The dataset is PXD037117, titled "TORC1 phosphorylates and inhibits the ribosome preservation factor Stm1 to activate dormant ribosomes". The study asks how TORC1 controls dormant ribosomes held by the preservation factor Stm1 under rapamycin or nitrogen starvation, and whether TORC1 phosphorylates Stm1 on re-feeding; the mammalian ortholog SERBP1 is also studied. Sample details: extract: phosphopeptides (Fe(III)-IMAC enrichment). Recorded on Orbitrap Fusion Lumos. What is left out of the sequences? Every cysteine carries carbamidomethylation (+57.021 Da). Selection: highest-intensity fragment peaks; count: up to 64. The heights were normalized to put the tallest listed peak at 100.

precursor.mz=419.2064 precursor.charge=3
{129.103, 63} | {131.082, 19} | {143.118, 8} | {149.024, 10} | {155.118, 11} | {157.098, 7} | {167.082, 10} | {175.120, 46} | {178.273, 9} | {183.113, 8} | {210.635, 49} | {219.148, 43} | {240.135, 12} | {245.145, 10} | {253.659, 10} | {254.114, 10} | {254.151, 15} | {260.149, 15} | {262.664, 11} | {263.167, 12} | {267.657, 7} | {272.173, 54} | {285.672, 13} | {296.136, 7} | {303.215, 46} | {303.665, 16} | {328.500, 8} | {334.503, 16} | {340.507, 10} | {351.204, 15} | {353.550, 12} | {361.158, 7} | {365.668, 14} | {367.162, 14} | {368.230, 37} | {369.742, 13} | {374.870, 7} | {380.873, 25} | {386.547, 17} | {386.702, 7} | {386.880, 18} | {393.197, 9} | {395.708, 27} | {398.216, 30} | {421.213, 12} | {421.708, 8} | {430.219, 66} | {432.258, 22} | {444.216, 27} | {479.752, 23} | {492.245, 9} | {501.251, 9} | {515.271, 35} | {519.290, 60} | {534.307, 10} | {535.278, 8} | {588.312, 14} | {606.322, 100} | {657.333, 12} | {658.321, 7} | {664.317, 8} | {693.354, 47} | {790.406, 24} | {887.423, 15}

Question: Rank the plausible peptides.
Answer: KAVS(+79.97)PSSSEKR (0.99)

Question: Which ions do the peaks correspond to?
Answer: 175.120 (y1), 303.215 (y2), 432.258 (y3), 519.290 (y4), 260.149 (y4++), 606.322 (y5), 303.665 (y5++), 693.354 (y6), 790.406 (y7), 395.708 (y7++), 588.312 (y5-H2O), 386.702 (y7-H2O++), 430.219 (y8-H3PO4++), 479.752 (y9-H3PO4++), 515.271 (y10-H3PO4++), 183.113 (b2-NH3), 368.230 (b4-H3PO4), 386.547 (precursor-H3PO4+++), 386.880 (precursor-H3PO4+++ 13C)

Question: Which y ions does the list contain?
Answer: y1, y2, y3, y4, y5, y6 and y7.

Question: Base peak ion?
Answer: The m/z 606.322 peak is y5, meaning the last 5 residues (SSEKR), charge 1+.